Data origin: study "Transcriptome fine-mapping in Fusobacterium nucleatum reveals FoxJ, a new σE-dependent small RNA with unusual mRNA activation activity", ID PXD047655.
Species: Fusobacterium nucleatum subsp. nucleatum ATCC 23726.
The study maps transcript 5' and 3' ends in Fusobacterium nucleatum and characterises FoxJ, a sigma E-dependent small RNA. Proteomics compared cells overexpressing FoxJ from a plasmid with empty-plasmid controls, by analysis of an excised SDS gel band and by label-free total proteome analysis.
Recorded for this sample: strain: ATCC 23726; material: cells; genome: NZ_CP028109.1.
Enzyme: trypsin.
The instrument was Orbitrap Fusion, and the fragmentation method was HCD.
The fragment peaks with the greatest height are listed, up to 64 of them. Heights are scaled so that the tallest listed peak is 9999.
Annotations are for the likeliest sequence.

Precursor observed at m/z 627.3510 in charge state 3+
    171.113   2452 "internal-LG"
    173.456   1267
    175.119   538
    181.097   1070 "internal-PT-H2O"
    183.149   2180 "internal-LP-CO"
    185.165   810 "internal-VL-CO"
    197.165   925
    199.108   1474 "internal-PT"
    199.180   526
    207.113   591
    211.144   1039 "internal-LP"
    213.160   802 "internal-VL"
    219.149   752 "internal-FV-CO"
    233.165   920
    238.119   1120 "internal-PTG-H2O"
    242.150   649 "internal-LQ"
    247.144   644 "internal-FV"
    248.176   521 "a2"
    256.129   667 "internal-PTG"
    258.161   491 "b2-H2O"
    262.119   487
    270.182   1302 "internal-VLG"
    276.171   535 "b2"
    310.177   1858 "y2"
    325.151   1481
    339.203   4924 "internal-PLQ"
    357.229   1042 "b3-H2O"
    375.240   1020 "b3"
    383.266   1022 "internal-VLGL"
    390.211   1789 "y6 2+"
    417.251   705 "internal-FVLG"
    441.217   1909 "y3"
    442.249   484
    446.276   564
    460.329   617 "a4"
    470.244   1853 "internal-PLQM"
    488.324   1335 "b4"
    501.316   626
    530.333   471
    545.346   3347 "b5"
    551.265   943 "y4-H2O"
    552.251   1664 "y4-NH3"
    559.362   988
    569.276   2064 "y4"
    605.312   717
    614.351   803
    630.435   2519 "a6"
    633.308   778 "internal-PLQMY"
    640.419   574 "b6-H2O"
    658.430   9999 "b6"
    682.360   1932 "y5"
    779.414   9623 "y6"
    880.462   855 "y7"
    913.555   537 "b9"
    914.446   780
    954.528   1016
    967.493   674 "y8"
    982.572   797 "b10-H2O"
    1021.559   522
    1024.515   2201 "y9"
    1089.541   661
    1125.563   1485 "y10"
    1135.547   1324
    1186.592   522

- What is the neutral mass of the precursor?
  The calculation (m/z − 1.00728) × 3 returns 1879.031 Da.

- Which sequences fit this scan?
  KFVLGLPTGSTPLQMYK
Match confidence: confident, 99%
Runners-up: none found

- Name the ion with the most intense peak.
  m/z 658.430 is identified as b6, representing the first 6 residues (KFVLGL), charge 1+.

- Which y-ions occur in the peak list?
  y2, y3, y4, y5, y6, y7, y8, y9 and y10.

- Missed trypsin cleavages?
  Uncut after K1; total 1.

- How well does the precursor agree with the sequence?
  The calculated m/z comes out at 627.3499, for an error of +1.8 ppm.